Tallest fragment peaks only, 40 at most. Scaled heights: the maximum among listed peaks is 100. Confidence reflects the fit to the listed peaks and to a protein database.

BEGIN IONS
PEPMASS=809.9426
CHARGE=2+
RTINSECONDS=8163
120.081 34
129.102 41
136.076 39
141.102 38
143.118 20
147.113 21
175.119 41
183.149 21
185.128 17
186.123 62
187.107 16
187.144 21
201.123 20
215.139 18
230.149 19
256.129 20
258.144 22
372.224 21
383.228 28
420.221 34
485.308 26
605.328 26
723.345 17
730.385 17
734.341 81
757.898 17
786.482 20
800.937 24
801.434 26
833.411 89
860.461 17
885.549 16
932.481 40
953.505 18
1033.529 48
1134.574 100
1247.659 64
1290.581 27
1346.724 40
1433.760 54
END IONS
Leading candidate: K[Carbamidomethyl]SVITTVVGAADSASR (0.70); else [Carbamidomethyl]-KSVITTVVGAADSASR (0.20)
Too few site-determining ions to place the modification firmly.
Precursor neutral mass: 1617.871 Da
Annotated peaks under the best match: y_1 = 175.119 | y_4 = 420.221 | y_8 = 734.341 | y_9 = 833.411 | y_10 = 932.481 | y_11 = 1033.529 | y_12 = 1134.574 | y_13 = 1247.659 | y_14 = 1346.724 | y_15 = 1433.760 | b_3 = 372.224 | b_4 = 485.308 | b_2-NH3 = 256.129 | precursor-H2O++ = 800.937 | precursor-NH3++ = 801.434 | int(SV) = 187.107 | int(IT-CO) = 187.144 | int(TV) = 201.123 | int(IT) = 215.139

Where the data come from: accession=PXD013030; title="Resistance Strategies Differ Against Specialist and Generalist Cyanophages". The sample: organism: Synechococcus; treatment: cyanophage infection. Proteolysis: trypsin. Acquisition: HCD on Q Exactive.